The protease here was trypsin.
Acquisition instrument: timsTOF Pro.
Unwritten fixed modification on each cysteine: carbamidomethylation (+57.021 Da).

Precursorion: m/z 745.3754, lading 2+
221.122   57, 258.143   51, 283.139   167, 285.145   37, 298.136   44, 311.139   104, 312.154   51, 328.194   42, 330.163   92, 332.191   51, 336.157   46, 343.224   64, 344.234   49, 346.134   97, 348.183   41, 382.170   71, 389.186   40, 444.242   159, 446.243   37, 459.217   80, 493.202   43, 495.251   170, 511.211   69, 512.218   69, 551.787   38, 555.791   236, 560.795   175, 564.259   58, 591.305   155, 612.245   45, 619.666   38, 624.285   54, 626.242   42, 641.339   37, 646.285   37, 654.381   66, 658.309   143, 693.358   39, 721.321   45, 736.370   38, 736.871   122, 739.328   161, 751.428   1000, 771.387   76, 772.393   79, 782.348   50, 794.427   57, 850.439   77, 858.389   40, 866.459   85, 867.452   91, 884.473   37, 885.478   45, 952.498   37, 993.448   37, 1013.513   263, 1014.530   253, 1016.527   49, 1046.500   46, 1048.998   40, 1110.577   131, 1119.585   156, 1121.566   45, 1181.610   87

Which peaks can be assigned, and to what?
444.242 [y4]; 654.381 [y6 +PL]; 751.428 [y7 +P]; 866.459 [y8 +D]; 1013.513 [y9 +F]; 330.163 [b3 +LDT]; 739.328 [b6 +FFD]; 1046.500 [b9 +PPL]; 258.143 [y2-18]; 312.154 [b3-18]; 459.217 [b4-18]; 721.321 [b6-18]; 736.370 [precursor-18^2+]; 736.871 [precursor-17^2+]; 298.136 [int(PAE)]; 511.211 [int(DTFF)]

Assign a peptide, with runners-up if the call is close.
1. LDTFFDPPLPAEK: 99%

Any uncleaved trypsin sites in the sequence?
The peptide contains none.

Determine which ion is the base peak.
m/z 751.428: y7, the last 7 residues (PPLPAEK), charge 1+.

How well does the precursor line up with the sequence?
The computed m/z is 745.3823; the error is therefore -9.3 ppm.

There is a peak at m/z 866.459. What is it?
m/z 866.459 represents y8, namely the last 8 residues (DPPLPAEK), charge 1+.